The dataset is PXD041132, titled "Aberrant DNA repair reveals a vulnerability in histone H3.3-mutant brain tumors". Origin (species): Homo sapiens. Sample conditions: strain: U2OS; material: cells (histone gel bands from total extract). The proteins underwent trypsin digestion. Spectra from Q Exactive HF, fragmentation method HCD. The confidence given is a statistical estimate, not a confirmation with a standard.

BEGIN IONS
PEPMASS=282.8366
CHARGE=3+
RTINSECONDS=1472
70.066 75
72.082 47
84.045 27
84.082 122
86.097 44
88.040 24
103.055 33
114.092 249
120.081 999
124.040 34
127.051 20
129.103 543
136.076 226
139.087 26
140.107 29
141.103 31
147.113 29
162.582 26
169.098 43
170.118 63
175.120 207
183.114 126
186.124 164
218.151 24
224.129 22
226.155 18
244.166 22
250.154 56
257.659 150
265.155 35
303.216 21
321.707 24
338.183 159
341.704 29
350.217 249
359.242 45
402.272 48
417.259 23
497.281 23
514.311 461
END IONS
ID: FGKPNKR
Match confidence: 99%
Competing matches: none
Molecular formula: C38H63N13O9 | Precursor error: +0.9 ppm | Explained intensity: 56% | Residues whose order the peaks leave open: none
Explained peaks: 70.07 [imm(P)]; 84.08 [imm(K-NH3)]; 120.08 [imm(F)]; 175.12 [y(1)]; 186.12 [internal-GK]; 226.16 [internal-KP]; 257.66 [y(4)^2]; 303.22 [y(2)]; 321.71 [y(5)^2]; 341.70 [y(6)-NH3^2]; 350.22 [y(6)^2]; 417.26 [y(3)]; 497.28 [y(4)-NH3]; 514.31 [y(4)]